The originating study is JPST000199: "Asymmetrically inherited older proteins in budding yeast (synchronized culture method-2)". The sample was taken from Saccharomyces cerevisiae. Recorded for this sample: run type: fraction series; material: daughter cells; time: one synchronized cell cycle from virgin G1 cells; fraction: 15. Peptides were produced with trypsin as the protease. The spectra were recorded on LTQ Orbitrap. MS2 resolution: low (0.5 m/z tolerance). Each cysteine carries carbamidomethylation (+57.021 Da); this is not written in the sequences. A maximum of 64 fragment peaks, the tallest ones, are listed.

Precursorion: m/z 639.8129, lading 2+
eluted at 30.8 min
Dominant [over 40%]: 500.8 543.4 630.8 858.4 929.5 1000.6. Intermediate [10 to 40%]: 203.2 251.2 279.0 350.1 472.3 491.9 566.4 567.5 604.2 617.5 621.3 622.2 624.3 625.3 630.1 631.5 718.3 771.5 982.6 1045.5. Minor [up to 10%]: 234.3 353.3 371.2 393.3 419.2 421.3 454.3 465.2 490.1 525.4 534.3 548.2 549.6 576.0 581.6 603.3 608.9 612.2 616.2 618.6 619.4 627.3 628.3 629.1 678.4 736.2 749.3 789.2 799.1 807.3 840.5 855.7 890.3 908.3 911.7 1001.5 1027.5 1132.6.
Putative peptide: FMAASEVATHSK
Chance of being right: 99%
Formula: C55H87N15O18S
Calculated monoisotopic mass: 1277.6074 Da
Error: +3.0 ppm
Explained intensity: 72%
Backbone bonds with an ion: 10 of 11
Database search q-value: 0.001
From protein: Pre-mRNA-splicing factor 8 (PRP8, P33334)
Taxon: Saccharomyces cerevisiae
Peak annotations: y2 (234.3) | a2 (251.2) | b2 (279.0) | b3 (350.1) | y3-18 (353.3) | y3 (371.2) | a4 (393.3) | y4-18 (454.3) | y9^2+ (465.2) | y4 (472.3) | y10-18^2+ (491.9) | y10^2+ (500.8) | y5 (543.4) | y11^2+ (566.4) | y6-18 (624.3) | y6-17 (625.3) | prec-18^2+ (630.8) | b7-18 (718.3) | b7 (736.2) | y7 (771.5) | b8 (807.3) | y8-18 (840.5) | y8 (858.4) | b9-18 (890.3) | b9 (908.3) | y9 (929.5) | y10-18 (982.6) | y10 (1000.6) | y10 isotope (1001.5) | b10-18 (1027.5) | b10 (1045.5) | b11 (1132.6)